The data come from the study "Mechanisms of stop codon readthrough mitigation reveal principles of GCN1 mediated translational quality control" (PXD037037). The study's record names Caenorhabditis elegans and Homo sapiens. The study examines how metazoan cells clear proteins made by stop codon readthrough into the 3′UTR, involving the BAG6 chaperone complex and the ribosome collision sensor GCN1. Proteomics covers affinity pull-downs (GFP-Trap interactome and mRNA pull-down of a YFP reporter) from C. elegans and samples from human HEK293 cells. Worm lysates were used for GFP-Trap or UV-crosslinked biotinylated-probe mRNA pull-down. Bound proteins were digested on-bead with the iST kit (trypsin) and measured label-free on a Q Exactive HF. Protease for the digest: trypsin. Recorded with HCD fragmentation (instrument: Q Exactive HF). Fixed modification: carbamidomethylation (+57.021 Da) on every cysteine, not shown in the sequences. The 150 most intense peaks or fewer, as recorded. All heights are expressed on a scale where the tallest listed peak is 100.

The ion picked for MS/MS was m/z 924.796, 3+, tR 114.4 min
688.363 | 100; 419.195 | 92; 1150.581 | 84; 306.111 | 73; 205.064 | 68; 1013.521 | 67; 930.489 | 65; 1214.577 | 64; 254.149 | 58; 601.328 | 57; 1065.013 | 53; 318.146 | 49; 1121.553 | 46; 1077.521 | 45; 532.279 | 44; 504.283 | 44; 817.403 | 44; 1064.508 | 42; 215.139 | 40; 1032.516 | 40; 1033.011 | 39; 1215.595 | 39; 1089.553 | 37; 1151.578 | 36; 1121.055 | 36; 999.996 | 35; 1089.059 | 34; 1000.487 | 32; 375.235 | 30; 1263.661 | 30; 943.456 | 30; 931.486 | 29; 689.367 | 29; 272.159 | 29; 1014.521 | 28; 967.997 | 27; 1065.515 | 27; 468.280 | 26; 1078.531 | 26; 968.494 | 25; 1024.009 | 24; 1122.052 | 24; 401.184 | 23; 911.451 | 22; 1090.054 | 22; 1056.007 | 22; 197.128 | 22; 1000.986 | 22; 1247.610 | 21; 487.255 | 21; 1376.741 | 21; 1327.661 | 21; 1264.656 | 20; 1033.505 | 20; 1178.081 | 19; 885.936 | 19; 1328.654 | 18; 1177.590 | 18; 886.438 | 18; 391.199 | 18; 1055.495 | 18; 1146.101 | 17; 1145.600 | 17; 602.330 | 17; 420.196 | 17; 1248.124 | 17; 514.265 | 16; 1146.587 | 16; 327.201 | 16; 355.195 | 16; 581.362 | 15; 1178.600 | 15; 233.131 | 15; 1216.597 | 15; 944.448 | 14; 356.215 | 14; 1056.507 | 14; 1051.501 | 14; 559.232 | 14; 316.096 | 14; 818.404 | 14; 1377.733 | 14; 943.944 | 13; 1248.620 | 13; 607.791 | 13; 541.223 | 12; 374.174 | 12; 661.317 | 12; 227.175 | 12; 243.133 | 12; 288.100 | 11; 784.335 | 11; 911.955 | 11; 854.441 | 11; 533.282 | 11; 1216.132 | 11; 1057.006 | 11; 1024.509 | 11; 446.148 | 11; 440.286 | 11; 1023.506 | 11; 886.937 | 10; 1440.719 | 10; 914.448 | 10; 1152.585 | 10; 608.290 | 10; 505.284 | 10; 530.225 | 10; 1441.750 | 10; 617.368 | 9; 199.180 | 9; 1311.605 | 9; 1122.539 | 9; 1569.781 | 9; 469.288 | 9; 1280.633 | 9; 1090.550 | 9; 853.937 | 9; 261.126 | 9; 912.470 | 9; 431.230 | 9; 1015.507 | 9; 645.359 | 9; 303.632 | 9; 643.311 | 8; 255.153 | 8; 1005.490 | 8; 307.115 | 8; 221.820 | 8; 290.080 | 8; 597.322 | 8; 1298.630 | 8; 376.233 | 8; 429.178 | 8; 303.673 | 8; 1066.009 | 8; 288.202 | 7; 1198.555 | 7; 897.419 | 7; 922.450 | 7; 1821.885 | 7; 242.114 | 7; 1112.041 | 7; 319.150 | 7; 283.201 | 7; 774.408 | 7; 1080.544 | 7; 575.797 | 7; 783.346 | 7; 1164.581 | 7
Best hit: ITGM(+15.99)LLEIDNSELLHM(+15.99)LESPESLR
Confidence: 99%
Bonds covered: 19 of 23; Measured neutral mass: 2771.366 Da
Ions assigned:
| m/z | ion |
|---|---|
| 197.128 | b2-H2O |
| 199.180 | int(LL-CO) |
| 205.064 | int(GM(+15.99)) |
| 215.139 | b2 |
| 227.175 | int(LL) |
| 233.131 | int(M(+15.99)L-CO) |
| 243.133 | int(LE) |
| 254.149 | b3-H2O |
| 255.153 | b3-H2O+i |
| 261.126 | int(M(+15.99)L) |
| 272.159 | b3 |
| 288.100 | int(TGM(+15.99)-H2O) |
| 288.202 | y2 |
| 306.111 | int(TGM(+15.99)) |
| 307.115 | int(TGM(+15.99))+i |
| 318.146 | int(GM(+15.99)L) |
| 319.150 | int(GM(+15.99)L)+i |
| 355.195 | b4-CH4SO |
| 356.215 | int(LLE) |
| 375.235 | y3 |
| 391.199 | a4 |
| 401.184 | b4-H2O |
| 419.195 | b4 |
| 420.196 | b4+i |
| 431.230 | int(GM(+15.99)LL) |
| 446.148 | int(DNSE) |
| 468.280 | b5-CH4SO |
| 487.255 | y4-NH3 |
| 504.283 | y4 |
| 505.284 | y4+i |
| 514.265 | b5-H2O |
| 532.279 | b5 |
| 533.282 | b5+i |
| 575.797 | y10-CH4SO^2 |
| 581.362 | b6-CH4SO |
| 601.328 | y5 |
| 602.330 | y5+i |
| 607.791 | y10^2 |
| 608.290 | y10^2+i |
| 617.368 | a6 |
| 645.359 | b6 |
| 688.363 | y6 |
| 689.367 | y6+i |
| 774.408 | b7 |
| 817.403 | y7 |
| 818.404 | y7+i |
| 853.937 | y15-CH4SO^2 |
| 854.441 | y15-CH4SO^2+i |
| 885.936 | y15^2 |
| 886.438 | y15^2+i |
| 886.937 | y15^2+2i |
| 911.451 | y16-CH4SO^2 |
| 911.955 | y16-CH4SO^2+i |
| 912.470 | y8-H2O |
| 930.489 | y8 |
| 931.486 | y8+i |
| 943.456 | y16^2 |
| 967.997 | y17-CH4SO^2 |
| 968.494 | y17-CH4SO^2+i |
| 999.996 | y17^2 |
| 1013.521 | y9-CH4SO |
| 1014.521 | y9-CH4SO+i |
| 1032.516 | y18-CH4SO^2 |
| 1033.011 | y18-CH4SO^2+i |
| 1033.505 | y18-CH4SO^2+2i |
| 1055.495 | y18-H2O^2 |
| 1064.508 | y18^2 |
| 1065.013 | y18^2+i |
| 1065.515 | y18^2+2i |
| 1066.009 | y18^2+3i |
| 1077.521 | y9 |
| 1078.531 | y9+i |
| 1089.059 | y19-CH4SO^2 |
| 1089.553 | y19-CH4SO^2+i |
| 1090.054 | y19-CH4SO^2+2i |
| 1090.550 | y19-CH4SO^2+3i |
| 1112.041 | y19-H2O^2 |
| 1121.055 | y19^2 |
| 1121.553 | y19^2+i |
| 1122.052 | y19^2+2i |
| 1145.600 | y20-CH4SO^2 |
| 1146.101 | y20-CH4SO^2+i |
| 1150.581 | y10-CH4SO |
| 1151.578 | y10-CH4SO+i |
| 1152.585 | y10-CH4SO+2i |
| 1177.590 | y20^2 |
| 1214.577 | y10 |
| 1263.661 | y11-CH4SO |
| 1264.656 | y11-CH4SO+i |
| 1327.661 | y11 |
| 1328.654 | y11+i |
| 1376.741 | y12-CH4SO |
| 1377.733 | y12-CH4SO+i |
| 1569.781 | y13 |
| 1821.885 | y16-CH4SO |